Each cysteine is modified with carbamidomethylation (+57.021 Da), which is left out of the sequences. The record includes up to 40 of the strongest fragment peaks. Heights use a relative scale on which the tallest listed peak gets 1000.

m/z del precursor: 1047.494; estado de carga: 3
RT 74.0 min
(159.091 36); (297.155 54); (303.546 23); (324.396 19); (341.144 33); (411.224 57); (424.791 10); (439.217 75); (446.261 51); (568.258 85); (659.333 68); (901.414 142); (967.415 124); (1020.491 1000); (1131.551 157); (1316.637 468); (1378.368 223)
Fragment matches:
159.091: imm W
297.155: internal PAQ
341.144: internal PQD
411.224: a4
439.217: b4
446.261: y4
568.258: b5
967.415: b10
1020.491: y9
1316.637: y12
Peptide: (pyro)-QLDVEVEGGGLKEDDAWPAQPQDAYGLEK
ID confidence: 60%

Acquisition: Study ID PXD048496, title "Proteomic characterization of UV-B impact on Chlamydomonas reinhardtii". Species: Chlamydomonas reinhardtii. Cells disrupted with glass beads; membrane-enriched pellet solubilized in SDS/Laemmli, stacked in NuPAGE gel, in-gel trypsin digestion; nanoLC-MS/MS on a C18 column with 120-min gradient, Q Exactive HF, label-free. Recorded for this sample: material: cells, membrane-enriched pellet; treatment: UV-B; time: 16 h; medium: High Salt Medium. The peptides come from proteins digested with trypsin. What were the spectra measured on? Q Exactive HF.